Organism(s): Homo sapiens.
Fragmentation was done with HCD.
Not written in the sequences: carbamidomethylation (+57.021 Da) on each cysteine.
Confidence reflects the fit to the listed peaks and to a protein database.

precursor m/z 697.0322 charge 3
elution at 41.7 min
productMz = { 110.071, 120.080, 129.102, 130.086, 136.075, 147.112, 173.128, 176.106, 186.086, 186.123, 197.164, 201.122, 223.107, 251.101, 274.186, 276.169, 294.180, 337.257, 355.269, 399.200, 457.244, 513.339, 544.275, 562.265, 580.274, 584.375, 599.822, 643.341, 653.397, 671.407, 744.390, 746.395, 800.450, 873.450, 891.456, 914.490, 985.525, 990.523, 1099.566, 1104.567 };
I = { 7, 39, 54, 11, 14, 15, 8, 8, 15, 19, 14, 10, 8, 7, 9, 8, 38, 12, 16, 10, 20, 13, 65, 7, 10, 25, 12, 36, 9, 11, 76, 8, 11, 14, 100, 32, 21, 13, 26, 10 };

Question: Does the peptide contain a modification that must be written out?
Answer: No modifications to list.

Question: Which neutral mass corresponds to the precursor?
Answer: 2088.075 Da. Working: subtract the proton mass 1.00728 from the m/z, then multiply by 3.

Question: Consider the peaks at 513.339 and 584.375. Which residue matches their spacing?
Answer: Taking the difference yields 71.036, in agreement with alanine (A), residue mass 71.037.

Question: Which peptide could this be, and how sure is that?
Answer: KIISAASEGGANVFTVSYFK
Estimated confidence: secure

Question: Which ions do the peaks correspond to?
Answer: 147.112 y1; 294.180 y2; 457.244 y3; 544.275 y4; 643.341 y5; 744.390 y6; 891.456 y7; 990.523 y8; 1104.567 y9; 355.269 b3; 513.339 b5; 584.375 b6; 671.407 b7; 800.450 b8; 914.490 b10; 985.525 b11; 1099.566 b12; 599.822 b13^2; 129.102 y1-H2O; 130.086 y1-NH3; 276.169 y2-H2O; 873.450 y7-H2O; 337.257 b3-H2O; 653.397 b7-H2O; 173.128 int. IS-CO; 186.086 int. AN; 201.122 int. IS; 223.107 int. SY-CO; 251.101 int. SY; 120.080 imm(F); 136.075 imm(Y)

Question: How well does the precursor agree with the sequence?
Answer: The m/z calculates to 697.0370, so the error is -6.9 ppm.

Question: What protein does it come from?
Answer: Aspartate--tRNA ligase, cytoplasmic (DARS1, P14868), residues 222 to 241.

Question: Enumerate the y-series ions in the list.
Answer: y1, y2, y3, y4, y5, y6, y7, y8 and y9.

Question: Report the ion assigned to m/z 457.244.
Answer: Identity of m/z 457.244: y3 - the last 3 residues (YFK), charge 1+.